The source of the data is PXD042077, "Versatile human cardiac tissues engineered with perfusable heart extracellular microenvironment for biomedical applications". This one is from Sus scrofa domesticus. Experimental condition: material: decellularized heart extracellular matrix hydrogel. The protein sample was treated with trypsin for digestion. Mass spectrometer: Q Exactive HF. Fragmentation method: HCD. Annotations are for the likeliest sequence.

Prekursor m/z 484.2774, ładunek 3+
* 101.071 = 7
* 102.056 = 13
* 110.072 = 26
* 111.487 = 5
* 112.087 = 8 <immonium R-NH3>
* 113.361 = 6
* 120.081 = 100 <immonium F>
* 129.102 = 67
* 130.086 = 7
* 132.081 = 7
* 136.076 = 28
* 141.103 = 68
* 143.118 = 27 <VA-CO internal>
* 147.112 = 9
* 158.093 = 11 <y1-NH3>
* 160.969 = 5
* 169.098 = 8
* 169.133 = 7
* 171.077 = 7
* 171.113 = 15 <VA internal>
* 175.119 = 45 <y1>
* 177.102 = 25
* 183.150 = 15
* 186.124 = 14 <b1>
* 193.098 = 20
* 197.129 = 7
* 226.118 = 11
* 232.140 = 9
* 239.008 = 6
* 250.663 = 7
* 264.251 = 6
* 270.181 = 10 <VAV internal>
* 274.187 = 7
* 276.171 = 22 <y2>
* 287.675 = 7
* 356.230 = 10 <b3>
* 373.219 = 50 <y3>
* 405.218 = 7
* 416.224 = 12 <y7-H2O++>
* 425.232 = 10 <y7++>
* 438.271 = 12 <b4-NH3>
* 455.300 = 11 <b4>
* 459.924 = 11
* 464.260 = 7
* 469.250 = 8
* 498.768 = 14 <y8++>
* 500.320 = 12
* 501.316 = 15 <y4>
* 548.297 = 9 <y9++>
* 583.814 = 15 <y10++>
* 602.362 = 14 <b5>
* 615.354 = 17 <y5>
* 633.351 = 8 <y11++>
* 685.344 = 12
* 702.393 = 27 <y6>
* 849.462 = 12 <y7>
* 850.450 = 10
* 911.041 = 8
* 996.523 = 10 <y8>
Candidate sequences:
- (+57.02)-KVAVFFSNKPTR - high, 90%
Molecular formula: C67H107N19O17
Calculated monoisotopic mass: 1449.8092 Da
Precursor error: +0.8 ppm
Measured neutral mass: 1449.810 Da
Residues the ladder does not order: none